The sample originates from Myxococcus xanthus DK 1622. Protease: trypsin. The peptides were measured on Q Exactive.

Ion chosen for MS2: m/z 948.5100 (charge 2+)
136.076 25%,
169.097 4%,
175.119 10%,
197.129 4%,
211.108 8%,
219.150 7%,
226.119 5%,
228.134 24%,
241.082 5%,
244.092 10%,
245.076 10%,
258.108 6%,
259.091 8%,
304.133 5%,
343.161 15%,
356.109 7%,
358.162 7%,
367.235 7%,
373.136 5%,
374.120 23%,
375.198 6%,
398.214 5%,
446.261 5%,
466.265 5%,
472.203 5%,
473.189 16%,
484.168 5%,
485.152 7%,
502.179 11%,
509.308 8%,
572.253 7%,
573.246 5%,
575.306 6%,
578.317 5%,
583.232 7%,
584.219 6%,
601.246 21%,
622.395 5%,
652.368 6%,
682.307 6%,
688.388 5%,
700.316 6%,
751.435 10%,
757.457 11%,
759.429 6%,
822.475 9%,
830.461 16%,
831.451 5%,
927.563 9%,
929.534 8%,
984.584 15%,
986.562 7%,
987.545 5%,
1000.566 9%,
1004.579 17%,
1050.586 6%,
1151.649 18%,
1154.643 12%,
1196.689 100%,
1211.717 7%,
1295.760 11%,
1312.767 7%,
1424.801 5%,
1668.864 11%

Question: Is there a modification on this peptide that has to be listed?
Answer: No, none to report.

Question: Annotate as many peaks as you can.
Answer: 446.26 is y4, 575.31 is y5 +E, 688.39 is y6 +L, 759.43 is y7 +A, 830.46 is y8 +A, 929.53 is y9 +V, 1000.57 is y10 +A, 1196.69 is y12 +PV, 1295.76 is y13 +V, 1424.80 is y14 +E, 1668.86 is y16 +DE, 228.13 is b2 +VQ, 343.16 is b3 +D, 472.20 is b4 +E, 601.25 is b5 +E, 700.32 is b6 +V, 211.11 is b2-NH3, 583.23 is b5-H2O, 584.22 is b5-NH3, 682.31 is b6-H2O, 197.13 is internal VP, 241.08 is internal EE-H2O, 244.09 is internal QD, 245.08 is internal DE, 259.09 is internal EE, 356.11 is internal DEE-H2O, 358.16 is internal EEV, 367.24 is internal VPVA, 373.14 is internal QDE, 374.12 is internal DEE, 473.19 is internal DEEV, 502.18 is internal QDEE, 509.31 is internal PVAVAA

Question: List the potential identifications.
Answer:
* VQDEEVPVAVAALEALDK - probable
Likely interfering peptide: GASGEAALKPDASYLVTGGLGGLGLIVAER (3+), giving 175.12 is y1, 375.20 is y3, 757.46 is y7, 927.56 is y9, 984.58 is y10, 1211.72 is y13, 1312.77 is y14